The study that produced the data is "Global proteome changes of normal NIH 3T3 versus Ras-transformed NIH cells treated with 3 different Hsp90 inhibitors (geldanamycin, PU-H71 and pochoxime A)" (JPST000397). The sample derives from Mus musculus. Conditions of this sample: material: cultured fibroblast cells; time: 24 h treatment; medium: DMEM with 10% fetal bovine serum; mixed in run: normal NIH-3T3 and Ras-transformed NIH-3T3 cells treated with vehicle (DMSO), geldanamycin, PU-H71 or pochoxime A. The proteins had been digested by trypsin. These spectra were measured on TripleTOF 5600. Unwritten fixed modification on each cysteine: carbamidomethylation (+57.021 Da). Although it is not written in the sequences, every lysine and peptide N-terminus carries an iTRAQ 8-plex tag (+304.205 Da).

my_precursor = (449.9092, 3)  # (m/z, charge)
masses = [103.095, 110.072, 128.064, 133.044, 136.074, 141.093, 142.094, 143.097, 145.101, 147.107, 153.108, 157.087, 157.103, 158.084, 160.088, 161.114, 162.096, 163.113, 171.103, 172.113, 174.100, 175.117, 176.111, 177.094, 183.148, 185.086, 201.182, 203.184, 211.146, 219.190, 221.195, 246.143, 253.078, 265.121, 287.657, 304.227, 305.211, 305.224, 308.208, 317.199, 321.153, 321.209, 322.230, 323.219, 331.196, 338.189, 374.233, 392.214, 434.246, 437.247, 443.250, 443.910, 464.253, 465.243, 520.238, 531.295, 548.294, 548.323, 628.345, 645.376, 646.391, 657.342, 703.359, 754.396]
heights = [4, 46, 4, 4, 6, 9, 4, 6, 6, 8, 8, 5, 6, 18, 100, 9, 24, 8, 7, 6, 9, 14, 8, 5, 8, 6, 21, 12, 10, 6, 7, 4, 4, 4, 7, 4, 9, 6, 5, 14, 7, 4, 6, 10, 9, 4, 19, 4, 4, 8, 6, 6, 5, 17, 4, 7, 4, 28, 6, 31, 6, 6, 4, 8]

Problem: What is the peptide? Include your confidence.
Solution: CHTPPLYR
How sure: very strong, 98%
Other possibilities: n/a

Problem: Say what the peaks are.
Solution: 110.07 is imm. H | 133.04 is imm. C(cam) | 136.07 is imm. Y | 175.12 is y1 | 321.15 is y2-NH3 | 338.19 is y2 | 434.25 is y3-NH3 | 437.25 is a1 | 443.91 is prec-H2O³⁺ | 465.24 is b1 | 531.30 is y4-NH3 | 548.32 is y4 | 628.35 is y5-NH3 | 645.38 is y5 | 703.36 is b3

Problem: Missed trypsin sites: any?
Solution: Count: 0.

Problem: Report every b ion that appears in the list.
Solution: b1 and b3.

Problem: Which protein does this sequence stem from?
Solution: Large ribosomal subunit protein eL20 (Rpl18a, P62717), residues 22 to 29.

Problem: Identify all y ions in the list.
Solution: y1, y2, y4 and y5.